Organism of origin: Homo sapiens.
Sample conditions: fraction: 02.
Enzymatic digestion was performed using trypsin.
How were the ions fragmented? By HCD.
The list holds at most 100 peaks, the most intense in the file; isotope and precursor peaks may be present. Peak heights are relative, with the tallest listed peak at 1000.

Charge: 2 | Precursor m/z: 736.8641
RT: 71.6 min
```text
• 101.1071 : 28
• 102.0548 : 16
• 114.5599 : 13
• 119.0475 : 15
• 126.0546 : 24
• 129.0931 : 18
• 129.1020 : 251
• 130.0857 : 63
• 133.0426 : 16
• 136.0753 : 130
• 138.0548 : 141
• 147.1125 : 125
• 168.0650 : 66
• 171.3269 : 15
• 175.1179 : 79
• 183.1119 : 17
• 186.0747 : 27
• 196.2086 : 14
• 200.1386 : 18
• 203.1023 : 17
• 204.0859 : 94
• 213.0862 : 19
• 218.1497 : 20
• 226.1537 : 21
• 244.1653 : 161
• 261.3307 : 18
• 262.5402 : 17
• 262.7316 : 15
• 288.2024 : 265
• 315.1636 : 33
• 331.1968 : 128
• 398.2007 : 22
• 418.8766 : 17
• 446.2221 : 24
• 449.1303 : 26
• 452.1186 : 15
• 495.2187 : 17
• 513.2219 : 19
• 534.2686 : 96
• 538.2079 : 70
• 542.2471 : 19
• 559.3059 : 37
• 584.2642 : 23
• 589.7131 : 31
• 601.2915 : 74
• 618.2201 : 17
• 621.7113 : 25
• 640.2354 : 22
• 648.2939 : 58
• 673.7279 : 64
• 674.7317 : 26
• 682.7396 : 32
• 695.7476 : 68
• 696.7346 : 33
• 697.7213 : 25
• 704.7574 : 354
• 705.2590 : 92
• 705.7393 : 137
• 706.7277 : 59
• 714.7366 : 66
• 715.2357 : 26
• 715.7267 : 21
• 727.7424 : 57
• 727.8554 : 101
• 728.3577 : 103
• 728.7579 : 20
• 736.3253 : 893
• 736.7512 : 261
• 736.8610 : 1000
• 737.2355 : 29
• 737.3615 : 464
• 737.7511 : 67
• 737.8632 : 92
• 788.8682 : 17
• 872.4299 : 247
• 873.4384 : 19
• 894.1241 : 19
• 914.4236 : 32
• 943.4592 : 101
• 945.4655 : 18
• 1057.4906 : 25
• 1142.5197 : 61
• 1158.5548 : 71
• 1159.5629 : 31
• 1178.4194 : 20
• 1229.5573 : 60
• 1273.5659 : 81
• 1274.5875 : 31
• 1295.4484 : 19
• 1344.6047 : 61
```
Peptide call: KADTNAPTDIDSPK
ID confidence: firm, 99%
Mods: none | Elemental formula: C61H101N17O25 | Calculated monoisotopic mass: 1471.7155 Da | Intensity explained: 48% | Bonds covered: 11 of 13 | Species: Homo sapiens
Fragment annotation: 147.1125 y1, 244.1653 y2, 331.1968 y3, 446.2221 y4, 559.3059 y5, 872.4299 y8, 943.4592 y9, 1057.4906 y10, 1158.5548 y11, 1273.5659 y12, 1344.6047 y13, 200.1386 b2, 315.1636 b3, 601.2915 b6, 914.4236 b9, 1142.5197 b11, 1229.5573 b12, 129.1020 y1-H2O, 130.0857 y1-NH3, 226.1537 y2-H2O, 183.1119 b2-NH3, 398.2007 b4-H2O, 513.2219 b5-NH3, 584.2642 b6-NH3, 101.1071 a1, 727.8554 p-H2O(2+), 728.3577 p-NH3(2+), 736.8610 p(2+), 737.3615 p(2+) iso1, 737.8632 p(2+) iso2, 873.4384 y8 iso1, 1159.5629 y11 iso1